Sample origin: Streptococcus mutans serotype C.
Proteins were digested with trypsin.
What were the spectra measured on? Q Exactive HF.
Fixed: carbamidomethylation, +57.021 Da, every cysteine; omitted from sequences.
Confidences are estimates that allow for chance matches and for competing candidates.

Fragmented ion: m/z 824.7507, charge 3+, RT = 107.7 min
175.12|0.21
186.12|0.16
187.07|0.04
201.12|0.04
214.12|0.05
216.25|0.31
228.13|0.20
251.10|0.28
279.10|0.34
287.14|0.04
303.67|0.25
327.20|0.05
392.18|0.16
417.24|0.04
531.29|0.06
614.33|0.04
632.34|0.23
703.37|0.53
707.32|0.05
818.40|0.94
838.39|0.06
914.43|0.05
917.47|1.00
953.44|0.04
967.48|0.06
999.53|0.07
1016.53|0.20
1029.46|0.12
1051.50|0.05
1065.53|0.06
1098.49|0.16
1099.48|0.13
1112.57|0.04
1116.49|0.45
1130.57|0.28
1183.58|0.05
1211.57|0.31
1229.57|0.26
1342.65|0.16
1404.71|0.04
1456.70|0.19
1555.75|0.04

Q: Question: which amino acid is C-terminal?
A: Residue: arginine (R).

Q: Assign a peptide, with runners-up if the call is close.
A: DYLLSNHADSILNVVDATNLER
Match confidence: 99%
Alternative assignments: -

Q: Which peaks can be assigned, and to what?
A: 175.12 (y1 +R) | 417.24 (y3 +LE) | 531.29 (y4 +N) | 632.34 (y5 +T) | 703.37 (y6 +A) | 818.40 (y7 +D) | 917.47 (y8 +V) | 1016.53 (y9 +V) | 1130.57 (y10 +N) | 279.10 (b2 +DY) | 392.18 (b3 +L) | 914.43 (b8) | 1029.46 (b9 +D) | 1116.49 (b10 +S) | 1229.57 (b11 +I) | 1342.65 (b12 +L) | 1456.70 (b13 +N) | 1555.75 (b14 +V) | 287.14 (y2-NH3) | 614.33 (y5-H2O) | 999.53 (y9-NH3) | 1112.57 (y10-H2O) | 1098.49 (b10-H2O) | 1099.48 (b10-NH3) | 1211.57 (b11-H2O) | 251.10 (a2) | 186.12 (int(NV-CO)) | 187.07 (int(AD)) | 201.12 (int(LS)) | 214.12 (int(NV)) | 228.13 (int(LN)) | 327.20 (int(LNV))

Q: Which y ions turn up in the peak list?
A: y1, y3, y4, y5, y6, y7, y8, y9 and y10.

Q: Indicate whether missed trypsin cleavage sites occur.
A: No.